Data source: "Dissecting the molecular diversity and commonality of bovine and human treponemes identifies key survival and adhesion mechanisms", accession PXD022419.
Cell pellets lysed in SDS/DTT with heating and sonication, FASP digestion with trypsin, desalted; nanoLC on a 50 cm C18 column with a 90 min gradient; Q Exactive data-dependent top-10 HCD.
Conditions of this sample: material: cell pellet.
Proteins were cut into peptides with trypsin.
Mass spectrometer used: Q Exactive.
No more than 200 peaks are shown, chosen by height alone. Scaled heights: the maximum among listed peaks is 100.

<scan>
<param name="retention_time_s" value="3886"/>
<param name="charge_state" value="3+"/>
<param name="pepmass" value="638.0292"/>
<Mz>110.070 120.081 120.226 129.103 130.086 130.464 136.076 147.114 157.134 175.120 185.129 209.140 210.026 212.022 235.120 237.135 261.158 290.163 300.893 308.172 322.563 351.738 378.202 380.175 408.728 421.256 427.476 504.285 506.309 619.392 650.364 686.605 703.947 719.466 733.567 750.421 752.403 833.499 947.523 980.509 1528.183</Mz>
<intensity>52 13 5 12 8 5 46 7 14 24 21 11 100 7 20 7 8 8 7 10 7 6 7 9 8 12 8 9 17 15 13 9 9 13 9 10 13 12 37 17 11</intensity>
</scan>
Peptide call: HVAITQTTINDVIFLAR
Confidence in the match: very high
Not ruled out: -
Modified residues: none
Molecular formula: C86H142N24O25
Calculated monoisotopic mass: 1911.0578 Da
Precursor mass error: +4.2 ppm
Matched intensity: 34%
Observed mass: 1911.066 Da
Peak assignments:
y1	175.120
y4	506.309
y5	619.392
y8	947.523
b2	237.135
b3	308.172
b4	421.256
b6	650.364
b3-H2O	290.163
a2	209.140
immonium H	110.070
immonium F	120.081